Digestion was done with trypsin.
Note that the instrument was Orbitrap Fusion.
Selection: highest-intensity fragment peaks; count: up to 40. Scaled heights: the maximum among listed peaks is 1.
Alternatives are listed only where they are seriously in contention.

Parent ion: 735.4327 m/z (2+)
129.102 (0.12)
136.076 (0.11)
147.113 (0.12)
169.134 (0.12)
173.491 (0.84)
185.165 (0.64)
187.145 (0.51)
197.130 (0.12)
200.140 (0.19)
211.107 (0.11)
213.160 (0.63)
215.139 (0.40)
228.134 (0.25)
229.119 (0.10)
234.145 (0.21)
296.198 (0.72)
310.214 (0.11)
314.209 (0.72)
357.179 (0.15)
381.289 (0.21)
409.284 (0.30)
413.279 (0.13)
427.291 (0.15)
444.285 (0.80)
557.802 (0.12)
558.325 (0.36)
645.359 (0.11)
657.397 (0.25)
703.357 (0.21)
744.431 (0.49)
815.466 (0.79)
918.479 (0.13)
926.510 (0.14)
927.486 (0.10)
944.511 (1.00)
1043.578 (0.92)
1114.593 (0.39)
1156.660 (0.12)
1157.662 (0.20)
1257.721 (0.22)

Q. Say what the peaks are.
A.
ion	m/z
y_1	147.113
y_2	234.145
y_4	444.285
y_5	558.325
y_6	657.397
y_7	744.431
y_8	815.466
y_9	944.511
y_10	1043.578
y_11	1156.660
y_12	1257.721
b_2	213.160
b_3	314.209
b_4	427.291
y_1-H2O	129.102
y_9-H2O	926.510
y_9-NH3	927.486
b_3-H2O	296.198
b_4-H2O	409.284
a_2	185.165
internal LT-CO	187.145
internal LT-H2O	197.130
internal VE-H2O	211.107
internal LT	215.139
internal VE	229.119

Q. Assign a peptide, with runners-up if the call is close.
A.
1) VLTIVEASVNPISK | 99%